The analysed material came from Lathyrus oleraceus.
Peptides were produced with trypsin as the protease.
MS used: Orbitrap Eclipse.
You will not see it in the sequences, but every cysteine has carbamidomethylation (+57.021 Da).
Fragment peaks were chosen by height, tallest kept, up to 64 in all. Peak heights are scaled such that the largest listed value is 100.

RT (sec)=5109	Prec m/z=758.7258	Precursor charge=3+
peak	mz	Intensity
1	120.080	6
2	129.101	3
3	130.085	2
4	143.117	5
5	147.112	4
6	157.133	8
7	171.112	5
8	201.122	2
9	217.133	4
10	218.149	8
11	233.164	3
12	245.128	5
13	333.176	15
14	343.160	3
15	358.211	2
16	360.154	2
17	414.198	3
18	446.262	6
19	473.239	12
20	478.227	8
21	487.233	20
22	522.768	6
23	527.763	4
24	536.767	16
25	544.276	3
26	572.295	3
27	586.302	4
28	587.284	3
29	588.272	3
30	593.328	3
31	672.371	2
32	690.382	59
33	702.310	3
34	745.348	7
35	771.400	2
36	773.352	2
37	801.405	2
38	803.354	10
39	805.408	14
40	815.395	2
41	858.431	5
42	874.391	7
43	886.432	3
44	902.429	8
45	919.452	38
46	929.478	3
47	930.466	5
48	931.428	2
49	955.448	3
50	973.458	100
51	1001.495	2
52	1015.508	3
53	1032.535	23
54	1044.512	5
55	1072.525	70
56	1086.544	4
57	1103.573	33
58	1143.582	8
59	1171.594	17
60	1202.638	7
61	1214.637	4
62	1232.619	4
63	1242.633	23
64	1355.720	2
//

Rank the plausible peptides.
* VATSRDDIDVVAINDPFIDAK [99%]

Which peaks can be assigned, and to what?
120.08 = imm. F, 129.10 = y1-H2O, 130.09 = y1-NH3, 143.12 = a2, 147.11 = y1, 171.11 = b2, 201.12 = y2-NH3, 217.13 = int. PF-CO, 218.15 = y2, 245.13 = int. PF, 333.18 = y3, 343.16 = int. IND, 358.21 = int. PFI, 360.15 = int. DPF, 414.20 = int. AIND, 446.26 = y4, 473.24 = int. DPFI, 478.23 = b9-H2O++, 487.23 = b9++, 527.76 = b10-H2O++, 536.77 = b10++, 544.28 = int. PFIDA, 586.30 = b11++, 593.33 = y5, 672.37 = y6-H2O, 690.38 = y6, 745.35 = b7, 805.41 = y7, 858.43 = b8, 902.43 = y8-NH3, 919.45 = y8, 955.45 = b9-H2O, 973.46 = b9, 1015.51 = y9-NH3, 1032.54 = y9, 1072.53 = b10, 1086.54 = y10-NH3, 1103.57 = y10, 1171.59 = b11, 1202.64 = y11, 1214.64 = a12, 1242.63 = b12, 1355.72 = b13

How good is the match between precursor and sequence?
From the calculated m/z, 758.7253, an error of +0.7 ppm follows.